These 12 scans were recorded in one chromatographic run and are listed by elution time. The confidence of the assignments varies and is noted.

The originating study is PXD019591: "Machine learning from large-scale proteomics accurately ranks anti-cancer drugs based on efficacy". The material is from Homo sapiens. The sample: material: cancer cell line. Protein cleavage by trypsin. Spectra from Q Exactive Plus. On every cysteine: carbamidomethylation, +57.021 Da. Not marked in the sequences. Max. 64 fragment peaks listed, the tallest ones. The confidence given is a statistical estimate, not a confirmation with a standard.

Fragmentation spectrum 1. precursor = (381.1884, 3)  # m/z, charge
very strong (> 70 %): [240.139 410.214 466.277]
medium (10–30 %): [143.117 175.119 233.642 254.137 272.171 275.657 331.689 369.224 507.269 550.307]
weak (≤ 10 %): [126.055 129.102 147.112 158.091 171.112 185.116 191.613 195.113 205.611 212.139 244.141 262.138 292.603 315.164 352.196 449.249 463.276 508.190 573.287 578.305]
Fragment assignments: 158.091 (y1-NH3) | 175.119 (y1) | 185.116 (y3 2+) | 195.113 (internal PP) | 205.611 (b4-H3PO4 2+) | 233.642 (y4 2+) | 244.141 (b2) | 254.137 (b5-H3PO4 2+) | 272.171 (y2) | 352.196 (y3-NH3) | 369.224 (y3) | 410.214 (b4-H3PO4) | 449.249 (y4-NH3) | 466.277 (y4) | 507.269 (b5-H3PO4) | 508.190 (b4) | 578.305 (b6-H3PO4)
Interpretation: RSPS(+79.97)PAPPPR
Probability: 90%
Could also be: RS(+79.97)PSPAPPPR, 10%
Modified residues: phosphorylation on S4; Intensity explained: 63%

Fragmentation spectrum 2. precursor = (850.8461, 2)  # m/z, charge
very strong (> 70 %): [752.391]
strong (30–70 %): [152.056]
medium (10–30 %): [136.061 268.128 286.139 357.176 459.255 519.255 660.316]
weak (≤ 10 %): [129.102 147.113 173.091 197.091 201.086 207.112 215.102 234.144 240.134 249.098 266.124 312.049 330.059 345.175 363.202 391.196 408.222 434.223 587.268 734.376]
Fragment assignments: 129.102 (y1-H2O) | 147.113 (y1) | 197.091 (b2-H2O) | 215.102 (b2) | 234.144 (y2) | 268.128 (b3-H2O) | 286.139 (b3) | 345.175 (y3-H2O) | 357.176 (b4) | 434.223 (y4) | 587.268 (b6) | 660.316 (y6)
Interpretation: (+42.01)-ATAAETSAS(+79.97)EPEAESK
Probability: 55%
Could also be: (+42.01)-ATAAETS(+79.97)ASEPEAESK, 40%

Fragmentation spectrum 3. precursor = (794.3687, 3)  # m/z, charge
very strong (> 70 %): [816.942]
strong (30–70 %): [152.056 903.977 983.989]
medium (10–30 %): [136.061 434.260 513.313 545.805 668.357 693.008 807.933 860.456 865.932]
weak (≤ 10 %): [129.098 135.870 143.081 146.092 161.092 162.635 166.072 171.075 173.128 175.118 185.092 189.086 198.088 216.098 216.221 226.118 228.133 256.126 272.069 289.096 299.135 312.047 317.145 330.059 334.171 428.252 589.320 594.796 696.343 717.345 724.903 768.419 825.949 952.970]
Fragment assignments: 161.092 (a2) | 171.075 (b2-H2O) | 175.118 (y1) | 185.092 (internal SP) | 189.086 (b2) | 198.088 (internal SQ-H2O) | 216.098 (internal SQ) | 226.118 (internal PQ) | 289.096 (internal QC) | 299.135 (b3-H2O) | 317.145 (b3) | 434.260 (y7 2+) | 513.313 (y4) | 545.805 (y10-H3PO4 2+) | 589.320 (y11-H3PO4 2+) | 594.796 (y10 2+) | 668.357 (y13-H3PO4 2+) | 717.345 (y13 2+) | 724.903 (y14-H3PO4 2+) | 768.419 (y15-H3PO4 2+) | 816.942 (y16-H3PO4 2+) | 860.456 (y17-H3PO4 2+) | 865.932 (y16 2+) | 903.977 (y18-H3PO4 2+) | 952.970 (y18 2+) | 983.989 (y19-H3PO4 2+)
Interpretation: TSQCSSPSLSASPGS(+79.97)PTRPQIR
Probability: 98%
Modified residues: phosphorylation on S15; Intensity explained: 71%

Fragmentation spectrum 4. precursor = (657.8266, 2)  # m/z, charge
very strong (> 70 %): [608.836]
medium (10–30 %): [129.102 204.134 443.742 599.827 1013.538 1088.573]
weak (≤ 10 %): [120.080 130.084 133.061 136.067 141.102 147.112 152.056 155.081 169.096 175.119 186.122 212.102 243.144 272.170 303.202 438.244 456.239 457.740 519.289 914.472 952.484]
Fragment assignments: 120.080 (Imm-F) | 129.102 (y1-H2O) | 147.112 (y1) | 155.081 (internal GP) | 169.096 (b2-NH3) | 186.122 (b2) | 204.134 (y2) | 212.102 (internal GGP) | 243.144 (b3) | 303.202 (y3) | 457.740 (b10-H3PO4 2+) | 519.289 (y5-H3PO4) | 608.836 (prec-H3PO4 2+) | 914.472 (b10-H3PO4) | 1013.538 (b11-H3PO4) | 1088.573 (y12-H3PO4)
Interpretation: KGGPGSTLS(+79.97)FVGK
Probability: 70%
Could also be: KGGPGS(+79.97)TLSFVGK, 20%; KGGPGST(+79.97)LSFVGK, 10%

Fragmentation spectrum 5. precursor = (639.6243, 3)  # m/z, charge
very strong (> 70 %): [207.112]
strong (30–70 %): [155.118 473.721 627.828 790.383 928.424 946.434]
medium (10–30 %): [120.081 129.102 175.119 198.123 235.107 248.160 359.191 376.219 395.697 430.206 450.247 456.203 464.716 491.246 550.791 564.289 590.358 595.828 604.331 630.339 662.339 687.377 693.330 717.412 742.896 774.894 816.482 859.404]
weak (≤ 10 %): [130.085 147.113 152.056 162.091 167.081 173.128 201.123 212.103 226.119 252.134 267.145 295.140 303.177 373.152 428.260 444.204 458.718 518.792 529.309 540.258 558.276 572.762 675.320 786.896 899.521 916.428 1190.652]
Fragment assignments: 129.102 (y1-H2O) | 130.085 (y1-NH3) | 147.113 (y1) | 173.128 (a2) | 201.123 (b2) | 248.160 (y2) | 359.191 (y3-NH3) | 376.219 (y3) | 491.246 (y4) | 518.792 (y9-CH4SO 2+) | 550.791 (y9 2+) | 595.828 (y11-CH4SO 2+) | 604.331 (y5) | 627.828 (y11 2+) | 662.339 (y12-H3PO4 2+) | 717.412 (y6) | 816.482 (y7) | 899.521 (y8-CH4SO) | 1190.652 (y11-CH4SO)
Interpretation: ISS(+79.97)KS(+79.97)PGHM(+15.99)VILDQTK
Probability: 90%
Could also be: IS(+79.97)SKS(+79.97)PGHM(+15.99)VILDQTK, 10%
Modified residues: phosphorylation on S3, phosphorylation on S5 and oxidation on M9; Intensity explained: 26%

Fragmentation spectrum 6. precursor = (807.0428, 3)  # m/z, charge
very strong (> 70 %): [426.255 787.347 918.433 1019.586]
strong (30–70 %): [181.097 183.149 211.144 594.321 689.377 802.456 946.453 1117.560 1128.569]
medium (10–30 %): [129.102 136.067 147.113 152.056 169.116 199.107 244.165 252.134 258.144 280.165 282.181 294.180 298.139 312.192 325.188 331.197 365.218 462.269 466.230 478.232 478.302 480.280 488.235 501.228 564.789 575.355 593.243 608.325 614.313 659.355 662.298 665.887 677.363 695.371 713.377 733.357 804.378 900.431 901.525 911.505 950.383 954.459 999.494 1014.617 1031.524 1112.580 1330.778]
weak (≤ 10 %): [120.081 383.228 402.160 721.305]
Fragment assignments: 129.102 (y1-H2O) | 147.113 (y1) | 244.165 (y2) | 331.197 (y3) | 564.789 (y10 2+) | 733.357 (y6) | 900.431 (y8-H2O) | 918.433 (y8) | 950.383 (b8) | 1031.524 (y9) | 1128.569 (y10)
Interpretation: TS(+79.97)SACHILINNPINACELSPK
Probability: 35%
Could also be: TSS(+79.97)ACHILINNPINACELSPK, 25%; T(+79.97)SSACHILINNPINACELSPK, 25%

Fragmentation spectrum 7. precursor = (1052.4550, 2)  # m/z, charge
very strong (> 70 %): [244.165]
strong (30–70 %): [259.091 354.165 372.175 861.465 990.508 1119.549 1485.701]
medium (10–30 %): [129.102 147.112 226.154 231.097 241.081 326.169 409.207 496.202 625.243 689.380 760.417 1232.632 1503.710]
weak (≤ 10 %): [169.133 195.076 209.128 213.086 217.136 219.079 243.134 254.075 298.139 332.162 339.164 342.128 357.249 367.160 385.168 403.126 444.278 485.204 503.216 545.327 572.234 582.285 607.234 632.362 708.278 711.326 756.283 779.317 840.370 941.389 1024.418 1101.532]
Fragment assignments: 129.102 (y1-H2O) | 147.112 (y1) | 226.154 (y2-H2O) | 231.097 (a2) | 241.081 (b2-H2O) | 243.134 (internal EL) | 244.165 (y2) | 259.091 (b2) | 354.165 (b3-H2O) | 357.249 (y3) | 372.175 (b3) | 444.278 (y4) | 485.204 (b4-H2O) | 503.216 (b4) | 545.327 (y5) | 572.234 (b5-H3PO4) | 632.362 (y6) | 689.380 (y7) | 760.417 (y8) | 861.465 (y9) | 990.508 (y10) | 1101.532 (y11-H2O) | 1119.549 (y11) | 1232.632 (y12) | 1503.710 (y15-H3PO4)
Interpretation: EELMS(+79.97)SDLEETAGSTSIPK
Probability: 55%
Could also be: EELMSS(+79.97)DLEETAGSTSIPK, 40%

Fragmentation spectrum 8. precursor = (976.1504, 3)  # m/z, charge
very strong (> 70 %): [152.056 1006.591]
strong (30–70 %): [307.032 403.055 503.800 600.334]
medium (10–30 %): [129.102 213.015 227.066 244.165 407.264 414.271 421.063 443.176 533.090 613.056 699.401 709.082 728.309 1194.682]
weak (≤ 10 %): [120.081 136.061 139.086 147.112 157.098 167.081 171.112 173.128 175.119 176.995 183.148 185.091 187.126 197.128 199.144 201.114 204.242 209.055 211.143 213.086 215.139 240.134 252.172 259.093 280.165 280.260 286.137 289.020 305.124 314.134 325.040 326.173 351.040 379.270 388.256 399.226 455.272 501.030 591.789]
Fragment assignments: 129.102 (y1-H2O) | 147.112 (y1) | 157.098 (a2) | 167.081 (b2-H2O) | 183.148 (internal PI-CO) | 185.091 (b2) | 197.128 (internal VP) | 199.144 (internal VV) | 211.143 (internal PI) | 213.086 (internal PD) | 259.093 (internal EE) | 286.137 (a3) | 314.134 (b3) | 326.173 (internal PDI) | 388.256 (y3) | 399.226 (internal ISTP) | 407.264 (internal PPIV) | 443.176 (b4) | 455.272 (y8 2+) | 503.800 (y9 2+) | 600.334 (y5) | 699.401 (y6) | 728.309 (b7) | 1006.591 (y9) | 1194.682 (y11)
Interpretation: SPEEPSTPGTVVSS(+79.97)PSISTPPIVPDIQK
Probability: 50%
Could also be: SPEEPSTPGTVVS(+79.97)SPSISTPPIVPDIQK, 20%; SPEEPSTPGTVVSSPS(+79.97)ISTPPIVPDIQK, 15%

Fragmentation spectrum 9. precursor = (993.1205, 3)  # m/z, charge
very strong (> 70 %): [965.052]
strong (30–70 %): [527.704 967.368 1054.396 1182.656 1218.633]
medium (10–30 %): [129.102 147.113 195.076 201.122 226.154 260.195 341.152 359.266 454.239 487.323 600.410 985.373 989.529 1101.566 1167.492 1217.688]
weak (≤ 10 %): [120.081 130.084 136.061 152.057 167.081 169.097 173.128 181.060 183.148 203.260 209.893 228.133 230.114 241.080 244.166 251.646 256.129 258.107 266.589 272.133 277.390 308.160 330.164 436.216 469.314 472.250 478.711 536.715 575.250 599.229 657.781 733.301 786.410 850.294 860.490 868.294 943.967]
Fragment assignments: 129.102 (y1-H2O) | 130.084 (y1-NH3) | 147.113 (y1) | 173.128 (internal SL-CO) | 201.122 (internal SL) | 228.133 (internal QV) | 230.114 (internal TQ) | 244.166 (y4 2+) | 258.107 (internal QE) | 260.195 (y2) | 272.133 (b2) | 330.164 (internal SLE) | 341.152 (b3-H3PO4) | 359.266 (y3) | 454.239 (b4-H3PO4) | 469.314 (y4-H2O) | 487.323 (y4) | 527.704 (b9-H2O 2+) | 536.715 (b9 2+) | 600.410 (y5) | 657.781 (b11 2+) | 860.490 (y7) | 868.294 (b7-H2O) | 967.368 (b8-H2O) | 985.373 (b8) | 989.529 (y8) | 1054.396 (b9-H2O) | 1167.492 (b10-H2O) | 1218.633 (y10)
Interpretation: RDS(+79.97)ICSSVSLESSAAETQEEMLQVLK
Probability: 50%
Could also be: RDSICS(+79.97)SVSLESSAAETQEEMLQVLK, 35%; RDSICSS(+79.97)VSLESSAAETQEEMLQVLK, 10%

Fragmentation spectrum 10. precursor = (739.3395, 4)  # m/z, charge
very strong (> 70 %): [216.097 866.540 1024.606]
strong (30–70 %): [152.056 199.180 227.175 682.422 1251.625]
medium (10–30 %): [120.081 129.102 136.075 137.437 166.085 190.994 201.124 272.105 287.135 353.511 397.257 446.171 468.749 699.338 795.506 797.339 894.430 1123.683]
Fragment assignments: 129.102 (y1-H2O) | 216.097 (b2) | 287.135 (b3) | 397.257 (y3) | 682.422 (y6) | 699.338 (b7-H3PO4) | 795.506 (y7) | 866.540 (y8) | 1024.606 (y10) | 1123.683 (y11)
Interpretation: SQAS(+79.97)MVINSDTDDEEEVSAALTLAHLK
Probability: 50%
Could also be: SQASMVINS(+79.97)DTDDEEEVSAALTLAHLK, 25%; SQASMVINSDT(+79.97)DDEEEVSAALTLAHLK, 15%

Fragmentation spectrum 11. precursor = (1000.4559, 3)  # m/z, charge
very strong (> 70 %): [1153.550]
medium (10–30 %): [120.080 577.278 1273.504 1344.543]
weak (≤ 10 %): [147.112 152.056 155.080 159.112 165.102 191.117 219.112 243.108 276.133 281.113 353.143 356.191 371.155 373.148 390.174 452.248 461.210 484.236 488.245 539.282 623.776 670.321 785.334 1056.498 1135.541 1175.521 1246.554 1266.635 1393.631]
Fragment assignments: 120.080 (Imm-F) | 147.112 (y1) | 155.080 (internal PG) | 159.112 (a2) | 191.117 (internal AF-CO) | 219.112 (internal AF) | 243.108 (internal QN) | 276.133 (internal FQ) | 356.191 (internal QNI) | 371.155 (internal PGSE) | 390.174 (internal FQN) | 452.248 (y4) | 461.210 (internal AFQN) | 484.236 (internal PGSEL) | 539.282 (y5) | 577.278 (y11 2+) | 670.321 (y6) | 785.334 (b7-H3PO4) | 1056.498 (y10) | 1135.541 (y11-H2O) | 1153.550 (y11) | 1175.521 (b11-H3PO4) | 1246.554 (b12-H3PO4) | 1266.635 (y12) | 1273.504 (b11) | 1344.543 (b12) | 1393.631 (b13-H3PO4)
Interpretation: SVEERDS(+79.97)GSFVAFQNIPGSELMSSFAK
Probability: 50%
Could also be: SVEERDSGS(+79.97)FVAFQNIPGSELMSSFAK, 25%; S(+79.97)VEERDSGSFVAFQNIPGSELMSSFAK, 15%

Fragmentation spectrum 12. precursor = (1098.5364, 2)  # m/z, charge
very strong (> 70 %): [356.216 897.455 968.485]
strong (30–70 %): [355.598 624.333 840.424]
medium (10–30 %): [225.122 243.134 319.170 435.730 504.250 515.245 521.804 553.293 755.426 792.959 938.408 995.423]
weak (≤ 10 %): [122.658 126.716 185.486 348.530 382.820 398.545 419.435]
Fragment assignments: 225.122 (b2-H2O) | 243.134 (b2) | 319.170 (y3) | 356.216 (b3) | 504.250 (y6) | 553.293 (b5-H2O) | 624.333 (b6-H2O) | 755.426 (b7) | 840.424 (y10-H3PO4) | 897.455 (y11-H3PO4) | 938.408 (y10) | 968.485 (y12-H3PO4) | 995.423 (y11)
Interpretation: (+42.01)-SLLQSALDFLAGPGS(+79.97)LGGASGR
Probability: 90%
Modified residues: acetylation on the N-terminus and phosphorylation on S15; Intensity explained: 78%